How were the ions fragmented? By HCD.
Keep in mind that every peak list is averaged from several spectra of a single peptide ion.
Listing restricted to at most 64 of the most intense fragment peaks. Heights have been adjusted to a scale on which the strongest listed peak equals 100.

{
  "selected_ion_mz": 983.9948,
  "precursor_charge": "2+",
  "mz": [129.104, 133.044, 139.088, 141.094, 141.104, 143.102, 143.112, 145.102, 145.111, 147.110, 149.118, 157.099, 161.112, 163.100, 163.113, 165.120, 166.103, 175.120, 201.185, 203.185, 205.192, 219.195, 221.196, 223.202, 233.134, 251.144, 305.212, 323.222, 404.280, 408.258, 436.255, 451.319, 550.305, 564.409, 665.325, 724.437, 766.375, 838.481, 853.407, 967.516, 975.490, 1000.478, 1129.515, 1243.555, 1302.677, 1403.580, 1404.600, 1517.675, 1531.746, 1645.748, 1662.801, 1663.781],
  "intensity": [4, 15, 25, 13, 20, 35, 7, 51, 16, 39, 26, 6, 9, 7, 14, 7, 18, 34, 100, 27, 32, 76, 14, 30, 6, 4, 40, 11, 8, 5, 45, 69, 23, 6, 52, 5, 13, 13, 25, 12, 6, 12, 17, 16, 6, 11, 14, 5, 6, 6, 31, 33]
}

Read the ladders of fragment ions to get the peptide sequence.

At charge 2+, a precursor m/z of 983.9948 gives a neutral mass of 1965.975 Da.

y-ion ladder, read starting at the C-terminus, from H2O plus a proton (19.018):
y1 451.319: +432.301 = K(+304.21)
y2 564.409: +113.090 = L/I
y? 724.437: +160.028 = a gap, perhaps C + G
y? 838.481: +114.044 = N
y? 967.516: +129.035 = E
y? 1302.677: +335.161 = a stretch of undetermined residues
y? 1531.746: +229.069 = a gap, perhaps D + N
Step from the last y ion to MH+: 435.24 = M with the terminal +304.21

b ions, from the N-terminus, starting at a proton (1.007):
b1 436.255: +435.248 = M with the terminal +304.21
b2 550.305: +114.050 = N
b3 665.325: +115.020 = D
b4 766.375: +101.050 = T
b5 853.407: +87.032 = S
b6 1000.478: +147.071 = F
b7 1129.515: +129.037 = E
b8 1243.555: +114.040 = N
b? 1403.580: +160.025 = a gap, perhaps C + G
Subtracting water and the last b ion from MH+: 545.39 = a gap, perhaps K(+304.21) + L/I

Putting the steps together: [iTRAQ8plex]-MNDTSFEN(160.025 Da)LK[iTRAQ8plex]. This is not a full sequence. Each L may be isoleucine.

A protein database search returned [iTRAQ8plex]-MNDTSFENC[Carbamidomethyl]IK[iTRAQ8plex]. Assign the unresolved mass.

C[Carbamidomethyl] accounts for the 160.025 gap (calc. 160.031).
Whole peptide: calculated 1965.975 Da, measured 1965.975.

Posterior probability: 0.99
Labelled peaks: 133.044: imm C(cam), 305.212: intact tag, 408.258: a1, 436.255: b1, 451.319: y1, 550.305: b2, 564.409: y2, 665.325: b3, 724.437: y3, 766.375: b4, 838.481: y4, 853.407: b5, 967.516: y5, 975.490: prec-NH3 2+, 1000.478: b6, 1129.515: b7, 1243.555: b8, 1302.677: y8, 1403.580: b9, 1404.600: b9 isotope, 1531.746: y10